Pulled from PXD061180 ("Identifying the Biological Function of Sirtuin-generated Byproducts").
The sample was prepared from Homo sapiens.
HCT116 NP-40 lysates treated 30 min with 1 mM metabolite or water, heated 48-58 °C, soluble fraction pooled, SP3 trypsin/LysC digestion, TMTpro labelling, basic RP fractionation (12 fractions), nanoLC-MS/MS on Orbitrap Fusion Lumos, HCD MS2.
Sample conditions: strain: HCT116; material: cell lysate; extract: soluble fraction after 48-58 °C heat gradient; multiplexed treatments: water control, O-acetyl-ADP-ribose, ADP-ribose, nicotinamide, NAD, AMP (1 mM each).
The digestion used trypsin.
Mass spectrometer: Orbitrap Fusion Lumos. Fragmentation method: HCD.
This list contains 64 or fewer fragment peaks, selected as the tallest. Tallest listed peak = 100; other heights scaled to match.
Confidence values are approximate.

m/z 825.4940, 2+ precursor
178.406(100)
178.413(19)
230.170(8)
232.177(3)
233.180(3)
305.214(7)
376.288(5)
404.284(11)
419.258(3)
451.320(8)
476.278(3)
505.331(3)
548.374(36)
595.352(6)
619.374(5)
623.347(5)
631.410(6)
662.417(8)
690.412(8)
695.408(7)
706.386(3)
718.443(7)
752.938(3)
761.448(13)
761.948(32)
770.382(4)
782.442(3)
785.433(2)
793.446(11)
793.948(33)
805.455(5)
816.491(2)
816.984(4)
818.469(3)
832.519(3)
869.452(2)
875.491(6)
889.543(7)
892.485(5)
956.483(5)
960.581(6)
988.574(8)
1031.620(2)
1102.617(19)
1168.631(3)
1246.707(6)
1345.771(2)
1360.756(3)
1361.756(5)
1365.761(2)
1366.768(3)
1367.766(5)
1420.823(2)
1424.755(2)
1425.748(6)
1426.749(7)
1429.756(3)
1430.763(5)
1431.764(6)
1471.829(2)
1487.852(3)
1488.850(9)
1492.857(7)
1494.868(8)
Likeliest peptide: [+304.2071]-VTNAAGGLNPK[+304.2071] (prob. 99%)
PTMs: a TMTpro tag on the N-terminus and a TMTpro tag on K11
Precursor error: -1.4 ppm
Backbone bonds with an ion: 10 of 10
Protein match: Purine nucleoside phosphorylase (PNP, P00491)
Residues: 113-123
Organism: Homo sapiens
Termini: one end was not made by the enzyme
Assignments:
178.406(100) n/a
178.413(19) n/a
230.170(8) n/a
232.177(3) n/a
233.180(3) n/a
305.214(7) tag ion
376.288(5) a1
404.284(11) b1
419.258(3) n/a
451.320(8) y1
476.278(3) n/a
505.331(3) b2
548.374(36) y2
595.352(6) n/a
619.374(5) b3
623.347(5) n/a
631.410(6) n/a
662.417(8) y3
690.412(8) b4
695.408(7) n/a
706.386(3) n/a
718.443(7) n/a
752.938(3) n/a
761.448(13) b5
761.948(32) n/a
770.382(4) n/a
782.442(3) n/a
785.433(2) n/a
793.446(11) n/a
793.948(33) n/a
805.455(5) n/a
816.491(2) p-H2O(2+)
816.984(4) p-NH3(2+)
818.469(3) b6
832.519(3) y5
869.452(2) n/a
875.491(6) b7
889.543(7) y6
892.485(5) n/a
956.483(5) n/a
960.581(6) y7
988.574(8) b8
1031.620(2) y8
1102.617(19) b9
1168.631(3) n/a
1246.707(6) y10
1345.771(2) n/a
1360.756(3) n/a
1361.756(5) n/a
1365.761(2) n/a
1366.768(3) n/a
1367.766(5) n/a
1420.823(2) n/a
1424.755(2) n/a
1425.748(6) n/a
1426.749(7) n/a
1429.756(3) n/a
1430.763(5) n/a
1431.764(6) n/a
1471.829(2) n/a
1487.852(3) n/a
1488.850(9) n/a
1492.857(7) n/a
1494.868(8) n/a